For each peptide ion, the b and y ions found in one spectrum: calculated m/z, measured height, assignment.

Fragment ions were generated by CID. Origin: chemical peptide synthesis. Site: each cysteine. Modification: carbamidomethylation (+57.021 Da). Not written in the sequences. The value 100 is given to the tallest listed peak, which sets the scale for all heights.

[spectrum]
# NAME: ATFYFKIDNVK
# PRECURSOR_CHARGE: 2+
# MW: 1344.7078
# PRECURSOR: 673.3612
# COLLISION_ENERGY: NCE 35
1199.609 14 (b10),
1173.630 13 (y9),
1100.541 13 (b9),
1026.562 35 (y8),
986.498 23 (b8),
871.471 26 (b7),
863.499 77 (y7),
758.387 6 (b6),
716.430 44 (y6),
637.843 34 (y10^2+),
630.292 13 (b5),
600.308 7 (b10^2+),
588.335 39 (y5),
587.319 100 (y9^2+),
550.774 25 (b9^2+),
513.785 25 (y8^2+),
493.753 2 (b8^2+),
483.224 8 (b4),
475.251 23 (y4),
432.253 6 (y7^2+),
360.224 17 (y3),
358.719 2 (y6^2+),
320.160 5 (b3),
246.181 3 (y2)

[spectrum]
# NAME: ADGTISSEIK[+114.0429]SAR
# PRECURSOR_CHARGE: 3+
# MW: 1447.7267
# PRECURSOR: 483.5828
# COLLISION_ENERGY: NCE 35
817.453 1 (y6),
761.331 1 (b8),
689.352 18 (y12^2+),
688.410 3 (y5),
637.815 2 (b12^2+),
632.289 100 (b7),
603.328 11 (y10^2+),
602.296 6 (b11^2+),
575.326 7 (y4),
558.780 3 (b10^2+),
552.804 59 (y9^2+),
545.257 3 (b6),
496.262 35 (y8^2+),
458.225 10 (b5),
452.746 16 (y7^2+),
409.230 5 (y6^2+),
345.140 17 (b4),
333.188 14 (y3),
288.167 20 (y4^2+),
246.156 3 (y2),
244.093 2 (b3),
187.071 9 (b2),
175.119 4 (y1)

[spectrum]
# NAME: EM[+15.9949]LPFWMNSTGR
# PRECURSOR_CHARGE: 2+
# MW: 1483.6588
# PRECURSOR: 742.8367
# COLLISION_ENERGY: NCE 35
1253.533 1 (b10),
1208.588 13 (y10),
1095.504 100 (y9),
1065.453 3 (b8),
998.451 7 (y8),
951.410 5 (b7),
851.383 46 (y7),
820.370 7 (b6),
678.315 2 (y11^2+),
665.304 62 (y6),
634.291 4 (b5),
604.798 25 (y10^2+),
548.256 66 (y9^2+),
534.263 37 (y5),
420.220 12 (y4),
390.169 14 (b3),
333.188 4 (y3),
277.085 5 (b2),
232.140 3 (y2)

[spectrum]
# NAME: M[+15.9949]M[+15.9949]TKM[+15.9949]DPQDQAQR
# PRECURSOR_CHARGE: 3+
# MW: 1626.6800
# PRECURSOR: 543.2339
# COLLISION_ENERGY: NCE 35
842.411 13 (y7),
786.283 44 (b6),
745.359 4 (y6),
740.830 5 (y12^2+),
727.291 4 (b12^2+),
671.256 2 (b5),
667.312 24 (y11^2+),
663.262 1 (b11^2+),
627.744 5 (b10^2+),
617.300 39 (y5),
563.714 15 (b9^2+),
506.201 17 (b8^2+),
502.273 22 (y4),
479.223 10 (y8^2+),
442.172 4 (b7^2+),
421.709 100 (y7^2+),
396.126 2 (b3),
393.645 14 (b6^2+),
374.215 12 (y3),
303.178 5 (y2),
295.078 5 (b2),
175.119 2 (y1)

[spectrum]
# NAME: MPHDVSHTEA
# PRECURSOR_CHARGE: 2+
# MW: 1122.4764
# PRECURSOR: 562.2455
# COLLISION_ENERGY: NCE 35
905.393 1 (b8),
895.390 3 (y8),
804.346 2 (b7),
758.332 3 (y7),
643.305 1 (y6),
544.236 4 (y5),
517.722 8 (b9^2+),
496.725 5 (y9^2+),
453.200 2 (b8^2+),
448.199 100 (y8^2+),
320.145 1 (y3)

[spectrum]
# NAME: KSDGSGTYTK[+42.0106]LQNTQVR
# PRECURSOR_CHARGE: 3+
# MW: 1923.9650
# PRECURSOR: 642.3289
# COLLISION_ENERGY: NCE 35
1308.643 3 (b12),
1180.584 23 (b11),
1129.632 1 (y9),
1067.500 34 (b10),
1028.585 5 (y8),
898.942 16 (y16^2+),
897.395 21 (b9),
875.934 50 (b16^2+),
858.479 53 (y7),
855.426 8 (y15^2+),
826.400 43 (b15^2+),
797.913 11 (y14^2+),
796.347 23 (b8),
769.402 5 (y13^2+),
762.370 42 (b14^2+),
745.395 100 (y6),
725.886 3 (y12^2+),
711.847 36 (b13^2+),
697.375 8 (y11^2+),
654.825 26 (b12^2+),
646.852 4 (y10^2+),
633.284 73 (b7),
617.337 96 (y5),
590.796 99 (b11^2+),
565.320 29 (y9^2+),
534.254 40 (b10^2+),
532.236 4 (b6),
514.796 20 (y8^2+),
503.294 56 (y4),
475.215 7 (b5),
449.201 4 (b9^2+),
429.743 31 (y7^2+),
402.246 26 (y3),
398.677 5 (b8^2+),
388.183 4 (b4),
373.201 16 (y6^2+),
331.161 3 (b3),
317.146 6 (b7^2+),
309.172 3 (y5^2+),
274.187 28 (y2),
266.622 2 (b6^2+),
216.134 2 (b2),
201.627 2 (y3^2+)

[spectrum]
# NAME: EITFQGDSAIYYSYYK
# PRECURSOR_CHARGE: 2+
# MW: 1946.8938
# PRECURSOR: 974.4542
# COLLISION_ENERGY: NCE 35
1801.796 4 (b15),
1705.774 4 (y14),
1638.732 2 (b14),
1604.727 10 (y13),
1475.669 5 (b13),
1457.658 42 (y12),
1388.637 13 (b12),
1329.600 94 (y11),
1272.578 18 (y10),
1225.573 13 (b11),
1157.551 29 (y9),
1070.519 21 (y8),
1062.510 26 (b10),
999.482 36 (y7),
949.426 13 (b9),
909.933 2 (y15^2+),
886.398 100 (y6),
878.389 5 (b8),
853.391 43 (y14^2+),
802.867 15 (y13^2+),
791.357 8 (b7),
729.333 14 (y12^2+),
723.335 46 (y5),
676.330 2 (b6),
636.793 2 (y10^2+),
619.309 10 (b5),
560.271 45 (y4),
535.763 1 (y8^2+),
491.250 3 (b4),
473.239 20 (y3),
344.182 4 (b3),
310.176 4 (y2)

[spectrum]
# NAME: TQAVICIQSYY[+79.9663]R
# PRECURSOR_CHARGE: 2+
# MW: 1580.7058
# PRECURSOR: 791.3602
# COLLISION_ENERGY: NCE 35
1407.601 6 (b11),
1352.607 34 (y10),
1281.570 27 (y9),
1182.501 99 (y8),
1164.572 9 (b10),
1069.417 100 (y7),
1001.508 7 (b9),
914.476 21 (b8),
909.387 29 (y6),
796.303 3 (y5),
740.836 12 (y11^2+),
676.807 19 (y10^2+),
673.334 14 (b6),
668.244 50 (y4),
641.289 3 (y9^2+),
591.754 6 (y8^2+),
581.212 16 (y3),
535.212 2 (y7^2+),
513.303 23 (b5),
418.149 19 (y2),
400.219 26 (b4),
301.151 25 (b3),
230.114 8 (b2)

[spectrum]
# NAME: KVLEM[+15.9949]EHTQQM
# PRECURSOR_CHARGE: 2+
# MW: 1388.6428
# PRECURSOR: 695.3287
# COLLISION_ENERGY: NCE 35
1261.555 11 (y10),
1162.487 23 (y9),
1112.541 52 (b9),
1049.403 19 (y8),
984.482 30 (b8),
920.360 26 (y7),
883.434 41 (b7),
773.325 8 (y6),
746.375 11 (b6),
644.282 18 (y5),
631.281 22 (y10^2+),
620.803 100 (b10^2+),
617.333 5 (b5),
581.747 1 (y9^2+),
556.774 33 (b9^2+),
525.205 8 (y8^2+),
507.223 11 (y4),
492.745 8 (b8^2+),
470.297 10 (b4),
460.684 1 (y7^2+),
442.221 4 (b7^2+),
406.175 4 (y3),
341.255 5 (b3),
278.117 14 (y2),
228.171 1 (b2)

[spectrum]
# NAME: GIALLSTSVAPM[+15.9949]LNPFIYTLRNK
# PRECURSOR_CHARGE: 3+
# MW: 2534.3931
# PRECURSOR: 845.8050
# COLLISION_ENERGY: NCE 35
1265.700 2 (y10),
1183.151 2 (y21^2+),
1151.657 9 (y9),
1147.632 3 (y20^2+),
1091.090 27 (y19^2+),
1034.548 68 (y18^2+),
991.032 29 (y17^2+),
940.509 44 (y16^2+),
913.535 10 (b10),
896.993 68 (y15^2+),
811.940 100 (y13^2+),
794.452 4 (y6),
763.413 1 (y12^2+),
743.430 5 (b8),
689.896 1 (y11^2+),
656.398 3 (b7),
633.354 2 (y10^2+),
631.389 2 (y5),
576.332 3 (y9^2+),
555.350 5 (b6),
527.806 2 (y8^2+),
468.318 7 (b5),
355.234 4 (b4)

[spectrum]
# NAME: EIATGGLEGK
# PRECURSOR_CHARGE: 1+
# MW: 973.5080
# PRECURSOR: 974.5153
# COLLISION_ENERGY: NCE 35
845.473 25 (y9),
828.410 9 (b9),
771.388 25 (b8),
732.389 100 (y8),
661.352 91 (y7),
642.346 15 (b7),
560.304 53 (y6),
529.262 21 (b6),
503.282 21 (y5),
472.240 1 (b5),
446.261 14 (y4),
415.219 1 (b4),
333.177 12 (y3)